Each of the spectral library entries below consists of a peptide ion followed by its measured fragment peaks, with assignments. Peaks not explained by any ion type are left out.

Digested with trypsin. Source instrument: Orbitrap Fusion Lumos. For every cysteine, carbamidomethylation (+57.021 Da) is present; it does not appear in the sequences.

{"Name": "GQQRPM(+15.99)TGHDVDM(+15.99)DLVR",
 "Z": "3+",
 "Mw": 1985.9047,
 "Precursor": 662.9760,
 "mz_array": [175.117,186.085,387.266,470.239,585.324,649.326,764.350,863.408,872.387,945.454,978.437,981.452,1009.441,1060.477,1115.506,1124.469,1274.569,1453.650,1600.627],
 "intensity_array": [52,19,55,23,59,19,38,25,48,36,43,47,28,100,18,75,27,23,24],
 "annotation": ["y(1)","b(2)","y(3)","b(4)","y(5)-CH4SO","y(5)","y(6)","y(7)","b(8)","b(9)-CH4SO","y(8)","a(9)","b(9)","b(10)-CH4SO","y(9)","b(10)","b(12)-CH4SO","y(13)-CH4SO","b(14)"]}
Confidence: secure

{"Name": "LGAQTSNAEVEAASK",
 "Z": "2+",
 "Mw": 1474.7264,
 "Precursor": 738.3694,
 "mz_array": [129.102,130.086,147.113,171.113,200.103,216.134,234.144,242.150,305.182,376.218,487.249,505.260,604.330,733.368,804.406,918.447,1005.483,1106.523,1216.580],
 "intensity_array": [49,20,32,72,32,16,42,29,37,58,23,69,49,64,58,44,100,91,32],
 "annotation": ["y(1)-H2O","y(1)-NH3","y(1)","b(2)","int(AQ)","y(2)-H2O","y(2)","b(3)","y(3)","y(4)","y(5)-H2O","y(5)","y(6)","y(7)","y(8)","y(9)","y(10)","y(11)","y(12)-H2O"]}
Confidence: secure